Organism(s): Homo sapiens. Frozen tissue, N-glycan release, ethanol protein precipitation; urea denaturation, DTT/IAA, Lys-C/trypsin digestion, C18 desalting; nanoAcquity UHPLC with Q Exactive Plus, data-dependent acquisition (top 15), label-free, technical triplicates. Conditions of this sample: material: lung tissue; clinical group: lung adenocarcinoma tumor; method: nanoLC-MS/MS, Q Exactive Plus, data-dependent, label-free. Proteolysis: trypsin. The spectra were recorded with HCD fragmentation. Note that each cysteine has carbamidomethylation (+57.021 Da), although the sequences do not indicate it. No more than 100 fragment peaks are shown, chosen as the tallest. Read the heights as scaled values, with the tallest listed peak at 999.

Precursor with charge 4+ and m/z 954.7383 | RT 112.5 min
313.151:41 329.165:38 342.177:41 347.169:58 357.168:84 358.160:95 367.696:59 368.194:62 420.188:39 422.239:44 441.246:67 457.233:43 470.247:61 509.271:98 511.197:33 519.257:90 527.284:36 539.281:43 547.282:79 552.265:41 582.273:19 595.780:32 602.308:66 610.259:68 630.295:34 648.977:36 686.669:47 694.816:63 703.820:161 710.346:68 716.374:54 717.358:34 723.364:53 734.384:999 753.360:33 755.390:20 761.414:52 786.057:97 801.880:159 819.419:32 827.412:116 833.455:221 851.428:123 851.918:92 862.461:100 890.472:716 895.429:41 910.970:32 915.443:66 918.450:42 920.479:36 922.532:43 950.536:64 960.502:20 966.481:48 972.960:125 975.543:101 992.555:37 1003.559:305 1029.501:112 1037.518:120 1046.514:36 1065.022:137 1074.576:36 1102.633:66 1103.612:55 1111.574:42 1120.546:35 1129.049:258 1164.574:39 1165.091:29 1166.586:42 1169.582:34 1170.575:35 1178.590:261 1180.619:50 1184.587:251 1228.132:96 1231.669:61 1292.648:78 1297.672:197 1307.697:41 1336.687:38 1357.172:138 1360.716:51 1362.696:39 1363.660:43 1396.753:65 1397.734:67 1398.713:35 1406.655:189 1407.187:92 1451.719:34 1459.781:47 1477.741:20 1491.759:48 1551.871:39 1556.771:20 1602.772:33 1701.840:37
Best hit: HDLHVTSQQGSSEPVVQDLAQVVEEVIGVPQSFQK selected as M+1 [0.90]
Elemental formula: C166H264N46O57 | Theoretical neutral mass: 3813.9173 Da | Explained intensity: 65% | Taxon: Homo sapiens
Fragment matches: 734.384 (y6+) | 890.472 (y8+) | 1003.559 (y9+) | 1178.590 (b22++) | 1129.049 (b21++) | 833.455 (y7+) | 1406.655 (b13+) | 703.820 (b13++) | 801.880 (b15++) | 1357.172 (b25++) | 1065.022 (b20++) | 972.960 (b18++) | 851.428 (b16++) | 1029.501 (b19++) | 509.271 (y4+) | 786.057 (b22+++) | 1228.132 (b23++) | 358.160 (int VEE) | 1292.648 (b24++) | 710.346 (b20+++) | 1102.633 (y10+) | 915.443 (b17++) | 602.308 (b5+) | 694.816 (b13-H2O++) | 1231.669 (y11+) | 367.696 (y6++) | 716.374 (y6-H2O+) | 1360.716 (y12+) | 1491.759 (b28++) | 686.669 (b19+++) | 1459.781 (y13+) | 422.239 (y3+) | 539.281 (int PVVQD) | 457.233 (int VVEE) | 918.450 (b8+) | 552.265 (b10++) | 313.151 (int PQS) | 1701.840 (b16+) | 648.977 (b18+++) | 1046.514 (b9+) | 1120.546 (b21-NH3++) | 630.295 (b12-H2O++) | 717.358 (y6-NH3+) | 1169.582 (b22-H2O++) | 1602.772 (b15+) | 595.780 (b11++) | 1556.771 (y29++)